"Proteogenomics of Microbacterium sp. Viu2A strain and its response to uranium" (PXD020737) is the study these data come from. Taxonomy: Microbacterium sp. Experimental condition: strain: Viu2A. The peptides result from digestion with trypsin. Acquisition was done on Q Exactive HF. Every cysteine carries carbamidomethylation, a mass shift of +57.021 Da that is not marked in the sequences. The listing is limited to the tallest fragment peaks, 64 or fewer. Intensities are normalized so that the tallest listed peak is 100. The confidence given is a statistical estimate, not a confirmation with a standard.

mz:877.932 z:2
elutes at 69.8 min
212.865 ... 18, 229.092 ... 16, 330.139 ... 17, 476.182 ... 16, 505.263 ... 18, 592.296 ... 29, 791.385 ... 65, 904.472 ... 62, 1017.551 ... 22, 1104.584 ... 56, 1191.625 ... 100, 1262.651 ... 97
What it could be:
1) TGGNYASSLLAQSEASAK - very high, 99%
Modifications: none
Molecular formula: C73H119N21O29
Cleavages seen: 9 of 17
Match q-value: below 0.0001
Precursor neutral mass: 1753.849 Da
Residues whose order the peaks leave open: T1-N4, A11-Q12, E14-K18
Annotated peaks:
229.092 internal GGN
330.139 b4+
505.263 y5+
592.296 y6+
791.385 y8+
904.472 y9+
1017.551 y10+
1104.584 y11+
1191.625 y12+
1262.651 y13+